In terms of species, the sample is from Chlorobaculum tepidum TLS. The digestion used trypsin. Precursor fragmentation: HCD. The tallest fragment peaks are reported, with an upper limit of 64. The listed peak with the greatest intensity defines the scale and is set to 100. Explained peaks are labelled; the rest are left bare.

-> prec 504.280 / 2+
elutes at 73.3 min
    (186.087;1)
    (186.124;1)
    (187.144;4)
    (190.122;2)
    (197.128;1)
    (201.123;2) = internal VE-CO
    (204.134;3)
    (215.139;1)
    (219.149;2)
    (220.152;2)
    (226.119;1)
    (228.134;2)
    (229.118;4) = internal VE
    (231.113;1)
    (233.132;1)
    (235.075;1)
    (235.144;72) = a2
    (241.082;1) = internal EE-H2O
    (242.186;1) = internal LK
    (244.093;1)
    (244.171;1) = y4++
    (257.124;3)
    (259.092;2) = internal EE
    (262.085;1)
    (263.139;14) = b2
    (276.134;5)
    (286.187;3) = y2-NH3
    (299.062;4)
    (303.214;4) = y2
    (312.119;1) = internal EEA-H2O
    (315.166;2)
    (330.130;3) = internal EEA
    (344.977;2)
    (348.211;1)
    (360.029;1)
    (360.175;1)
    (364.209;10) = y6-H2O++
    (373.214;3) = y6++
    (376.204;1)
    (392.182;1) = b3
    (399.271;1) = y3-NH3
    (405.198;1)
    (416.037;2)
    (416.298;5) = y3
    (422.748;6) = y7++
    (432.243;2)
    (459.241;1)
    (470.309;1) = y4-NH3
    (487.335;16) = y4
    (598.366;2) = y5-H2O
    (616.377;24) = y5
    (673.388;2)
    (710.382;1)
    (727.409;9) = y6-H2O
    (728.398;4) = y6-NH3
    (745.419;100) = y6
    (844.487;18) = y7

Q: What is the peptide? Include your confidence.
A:
- YVEEALKR - 99%

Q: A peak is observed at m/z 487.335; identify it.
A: Ion y4 is the peak at m/z 487.335: the last 4 residues (ALKR), charge 1+.

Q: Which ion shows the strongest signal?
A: m/z 745.419 corresponds to y6, i.e. the last 6 residues (EEALKR), charge 1+.